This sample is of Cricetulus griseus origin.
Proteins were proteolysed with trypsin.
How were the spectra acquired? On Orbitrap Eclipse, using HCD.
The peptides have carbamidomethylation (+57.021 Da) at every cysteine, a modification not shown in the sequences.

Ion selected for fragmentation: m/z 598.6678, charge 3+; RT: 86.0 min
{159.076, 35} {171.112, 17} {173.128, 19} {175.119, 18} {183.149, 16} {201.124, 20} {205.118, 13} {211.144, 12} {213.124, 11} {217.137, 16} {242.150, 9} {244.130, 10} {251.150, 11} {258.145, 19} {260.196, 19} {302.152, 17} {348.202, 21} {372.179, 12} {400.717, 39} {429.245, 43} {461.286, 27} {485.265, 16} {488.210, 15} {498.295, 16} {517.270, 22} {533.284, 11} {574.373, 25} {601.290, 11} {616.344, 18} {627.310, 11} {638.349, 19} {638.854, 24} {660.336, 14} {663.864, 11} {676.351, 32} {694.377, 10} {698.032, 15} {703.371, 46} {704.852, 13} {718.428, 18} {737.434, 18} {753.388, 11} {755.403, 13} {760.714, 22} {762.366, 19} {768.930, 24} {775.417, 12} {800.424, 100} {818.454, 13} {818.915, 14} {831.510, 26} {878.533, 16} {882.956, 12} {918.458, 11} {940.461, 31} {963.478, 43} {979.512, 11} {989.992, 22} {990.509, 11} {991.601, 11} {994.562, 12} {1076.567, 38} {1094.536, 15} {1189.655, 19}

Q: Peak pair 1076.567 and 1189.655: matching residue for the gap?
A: It works out to 113.088, which fits leucine or isoleucine (L/I) (residue mass 113.084).

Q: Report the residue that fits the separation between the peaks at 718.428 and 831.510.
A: The gap equals 113.082 and corresponds to leucine or isoleucine (L/I), which has a residue mass of 113.084.

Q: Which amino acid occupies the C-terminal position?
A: It is arginine (R).

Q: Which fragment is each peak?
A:
mz,ion
175.119,y1
517.270,y4
616.344,y5
703.371,y6
800.424,y7
400.717,y7++
963.478,y8
1076.567,y9
1189.655,y10
663.864,y11++
768.930,y13++
818.454,y14++
159.076,b2
258.145,b3
718.428,b7
831.510,b8
994.562,b9
348.202,PLH internal
461.286,PLHL internal
574.373,PLHLI internal
737.434,PLHLIY internal

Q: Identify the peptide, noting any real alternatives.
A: SAVPLHLIYPSVENVR (confidence 0.99)
Looks chimeric with: LGMIVDKIDADKDGFVTEGELK (4+), giving b2 171.112, y2 260.196, b3 302.152, y6 676.351, y7 775.417, y9 979.512, y10 1094.536